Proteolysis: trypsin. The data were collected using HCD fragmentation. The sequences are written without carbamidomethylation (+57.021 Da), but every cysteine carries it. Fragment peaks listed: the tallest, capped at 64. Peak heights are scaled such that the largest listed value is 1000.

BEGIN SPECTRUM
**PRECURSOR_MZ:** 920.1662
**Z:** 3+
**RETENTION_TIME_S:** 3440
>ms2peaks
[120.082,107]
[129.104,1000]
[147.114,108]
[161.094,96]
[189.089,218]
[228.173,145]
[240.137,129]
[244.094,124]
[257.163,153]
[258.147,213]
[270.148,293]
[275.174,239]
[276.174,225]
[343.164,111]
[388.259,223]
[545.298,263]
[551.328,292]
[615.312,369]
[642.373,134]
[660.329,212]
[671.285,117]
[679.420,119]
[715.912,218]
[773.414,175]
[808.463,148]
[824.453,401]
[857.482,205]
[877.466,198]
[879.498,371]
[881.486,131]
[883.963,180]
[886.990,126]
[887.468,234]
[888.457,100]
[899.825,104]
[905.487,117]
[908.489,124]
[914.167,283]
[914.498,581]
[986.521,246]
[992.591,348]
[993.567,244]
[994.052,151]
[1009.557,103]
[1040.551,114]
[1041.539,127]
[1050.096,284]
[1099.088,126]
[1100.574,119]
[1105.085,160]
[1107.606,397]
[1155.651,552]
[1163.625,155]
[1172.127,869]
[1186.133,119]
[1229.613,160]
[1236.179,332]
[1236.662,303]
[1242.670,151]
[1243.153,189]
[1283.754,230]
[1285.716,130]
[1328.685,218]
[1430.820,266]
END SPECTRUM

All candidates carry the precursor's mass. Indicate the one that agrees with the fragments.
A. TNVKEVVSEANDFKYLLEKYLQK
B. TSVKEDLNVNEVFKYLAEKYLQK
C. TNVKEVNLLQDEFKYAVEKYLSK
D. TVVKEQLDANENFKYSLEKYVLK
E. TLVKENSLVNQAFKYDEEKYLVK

Option B. For the b and y ions, the match counts are 12 for A, 32 for B, 1 for C, 1 for D and 1 for E.

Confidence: secure, 99%
Assigned peaks: {"147.114": "y1", "275.174": "y2", "388.259": "y3", "551.328": "y4", "679.420": "y5", "808.463": "y6", "879.498": "y7", "992.591": "y8", "1155.651": "y9", "1283.754": "y10", "642.373": "y10(2+)", "1430.820": "y11", "715.912": "y11(2+)", "886.990": "y14(2+)", "1050.096": "y17(2+)", "1107.606": "y18(2+)", "1172.127": "y19(2+)", "1236.179": "y20(2+)", "824.453": "y20(3+)", "1285.716": "y21(2+)", "857.482": "y21(3+)", "189.089": "b2", "545.298": "b5", "660.329": "b6", "773.414": "b7", "887.468": "b8", "986.521": "b9", "1100.574": "b10", "1229.613": "b11", "615.312": "b11(2+)", "1328.685": "b12", "883.963": "b15(2+)", "1040.551": "b18(2+)", "1186.133": "b20(2+)", "1242.670": "b21(2+)", "129.104": "y1-H2O", "257.163": "y2-H2O", "258.147": "y2-NH3", "1099.088": "y18-NH3(2+)", "1163.625": "y19-NH3(2+)", "270.148": "b3-H2O", "161.094": "a2", "914.167": "precursor-H2O(3+)", "914.498": "precursor-NH3(3+)", "228.173": "VK internal", "244.094": "NE internal", "276.174": "FK internal", "343.164": "DLN internal", "120.082": "Imm-F"}